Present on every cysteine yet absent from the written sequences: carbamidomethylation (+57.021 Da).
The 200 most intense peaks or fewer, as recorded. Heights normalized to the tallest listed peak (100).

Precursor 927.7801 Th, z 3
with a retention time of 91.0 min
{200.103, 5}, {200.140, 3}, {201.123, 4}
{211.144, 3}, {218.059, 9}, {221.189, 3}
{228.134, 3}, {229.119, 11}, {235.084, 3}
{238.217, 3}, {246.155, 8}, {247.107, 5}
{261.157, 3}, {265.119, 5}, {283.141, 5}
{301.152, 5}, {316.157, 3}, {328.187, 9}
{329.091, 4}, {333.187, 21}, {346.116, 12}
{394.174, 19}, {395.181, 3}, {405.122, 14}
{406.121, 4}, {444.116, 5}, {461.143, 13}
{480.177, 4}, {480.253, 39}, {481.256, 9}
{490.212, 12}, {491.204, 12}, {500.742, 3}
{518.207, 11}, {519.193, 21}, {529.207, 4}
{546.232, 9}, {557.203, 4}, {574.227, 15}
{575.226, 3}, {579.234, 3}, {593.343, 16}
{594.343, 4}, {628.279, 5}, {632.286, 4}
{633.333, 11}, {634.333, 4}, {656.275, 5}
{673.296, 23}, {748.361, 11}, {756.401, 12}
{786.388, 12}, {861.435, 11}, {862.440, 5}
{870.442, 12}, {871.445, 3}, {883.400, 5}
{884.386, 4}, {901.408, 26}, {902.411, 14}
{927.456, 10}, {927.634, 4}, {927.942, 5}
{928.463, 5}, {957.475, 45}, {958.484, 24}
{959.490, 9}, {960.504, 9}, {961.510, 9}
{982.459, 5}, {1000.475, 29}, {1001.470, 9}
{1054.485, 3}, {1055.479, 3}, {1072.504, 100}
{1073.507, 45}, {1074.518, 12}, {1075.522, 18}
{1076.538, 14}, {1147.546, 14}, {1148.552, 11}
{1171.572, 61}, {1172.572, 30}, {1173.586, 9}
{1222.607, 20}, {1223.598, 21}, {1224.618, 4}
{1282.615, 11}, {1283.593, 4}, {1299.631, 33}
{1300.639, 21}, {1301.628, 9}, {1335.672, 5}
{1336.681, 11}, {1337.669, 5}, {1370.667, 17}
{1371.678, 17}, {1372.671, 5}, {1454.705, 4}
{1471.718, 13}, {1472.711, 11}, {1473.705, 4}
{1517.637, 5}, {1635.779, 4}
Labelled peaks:
- 246.16: y(2)
- 333.19: y(3)
- 480.25: y(4)
- 593.34: y(5)
- 756.40: y(6)
- 870.44: y(7)
- 957.48: y(8)
- 1072.50: y(9)
- 1171.57: y(10)
- 1299.63: y(11)
- 1370.67: y(12)
- 1471.72: y(13)
- 218.06: b(2)
- 346.12: b(3)
- 461.14: b(4)
- 574.23: b(5)
- 673.30: b(6)
- 786.39: b(7)
- 901.41: b(8)
- 1000.48: b(9)
- 1147.55: b(10)
- 316.16: y(3)-NH3
- 1054.49: y(9)-H2O
- 1055.48: y(9)-NH3
- 329.09: b(3)-NH3
- 444.12: b(4)-NH3
- 557.20: b(5)-NH3
- 656.28: b(6)-NH3
- 883.40: b(8)-H2O
- 884.39: b(8)-NH3
- 982.46: b(9)-H2O
- 546.23: a(5)
- 200.10: int AQ
- 200.14: int QV-CO
- 201.12: int DL-CO
- 228.13: int QV
- 229.12: int DL
- 247.11: int YT-H2O
- 261.16: int IF
- 265.12: int YT
- 283.14: int TAQ-H2O
- 301.15: int TAQ
- 328.19: int DLV
- 481.26: y(4) isotope
- 575.23: b(5) isotope
- 594.34: y(5) isotope
- 871.45: y(7) isotope
- 902.41: b(8) isotope
- 958.48: y(8) isotope
- 959.49: y(8) 2nd isotope
- 1001.47: b(9) isotope
- 1073.51: y(9) isotope
- 1074.52: y(9) 2nd isotope
- 1148.55: b(10) isotope
- 1172.57: y(10) isotope
- 1173.59: y(10) 2nd isotope
- 1300.64: y(11) isotope
- 1371.68: y(12) isotope
- 1372.67: y(12) 2nd isotope
- 1472.71: y(13) isotope
- 1473.71: y(13) 2nd isotope
Proposed peptides:
1. CGQDLVLDVFYTAQVDSNYIFSAR (0.99)
Modifications: only the fixed ones
Mass error: +2.5 ppm
Bond coverage: 21 of 23
Organism: Dreissena polymorpha

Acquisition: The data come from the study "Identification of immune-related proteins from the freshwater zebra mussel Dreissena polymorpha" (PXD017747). The sample was sourced from Dreissena polymorpha. The enzyme used for digestion was trypsin. The instrument in this experiment was Q Exactive HF.